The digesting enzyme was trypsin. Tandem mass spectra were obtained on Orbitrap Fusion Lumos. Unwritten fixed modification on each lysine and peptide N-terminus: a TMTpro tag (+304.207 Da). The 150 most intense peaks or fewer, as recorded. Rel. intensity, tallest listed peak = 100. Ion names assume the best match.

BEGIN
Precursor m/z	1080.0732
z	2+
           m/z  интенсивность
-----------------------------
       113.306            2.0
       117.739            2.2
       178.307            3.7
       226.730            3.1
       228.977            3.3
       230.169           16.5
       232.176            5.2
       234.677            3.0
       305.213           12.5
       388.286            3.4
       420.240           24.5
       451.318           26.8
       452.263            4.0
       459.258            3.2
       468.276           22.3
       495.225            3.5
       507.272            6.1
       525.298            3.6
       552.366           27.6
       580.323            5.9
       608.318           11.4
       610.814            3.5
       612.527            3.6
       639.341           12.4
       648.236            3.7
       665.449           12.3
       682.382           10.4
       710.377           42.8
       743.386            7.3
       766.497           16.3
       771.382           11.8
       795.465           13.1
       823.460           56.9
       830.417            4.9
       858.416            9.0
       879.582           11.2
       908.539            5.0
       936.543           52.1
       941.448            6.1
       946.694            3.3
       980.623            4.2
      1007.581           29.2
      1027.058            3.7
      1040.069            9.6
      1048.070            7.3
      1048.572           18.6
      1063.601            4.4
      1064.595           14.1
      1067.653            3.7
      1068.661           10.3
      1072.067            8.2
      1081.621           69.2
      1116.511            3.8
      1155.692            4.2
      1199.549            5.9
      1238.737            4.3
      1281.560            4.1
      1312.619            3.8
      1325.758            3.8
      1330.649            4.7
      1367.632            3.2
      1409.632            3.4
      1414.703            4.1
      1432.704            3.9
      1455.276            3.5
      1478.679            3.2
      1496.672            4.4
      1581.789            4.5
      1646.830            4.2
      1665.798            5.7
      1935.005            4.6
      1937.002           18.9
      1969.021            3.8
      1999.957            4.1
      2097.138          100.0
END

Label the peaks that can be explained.
y1 +K	451.318
y2 +T	552.366
y3 +L	665.449
y4 +T	766.497
y5 +L	879.582
y6 +T	980.623
y7 +S	1067.653
b1 +D	420.240
b2 +S	507.272
b3 +T	608.318
b4 +Y	771.382
b5 +S	858.416
b6-CH4SO	941.448
a3	580.323
a4	743.386
a5	830.417
precursor-CH4SO++	1048.070
whole tag	305.213

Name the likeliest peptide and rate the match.
1) DSTYSM(+15.99)SSTLTLTK, probability 99%

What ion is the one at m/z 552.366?
The peak at m/z 552.366 comes from y2, that is, the last 2 residues (TK), charge 1+.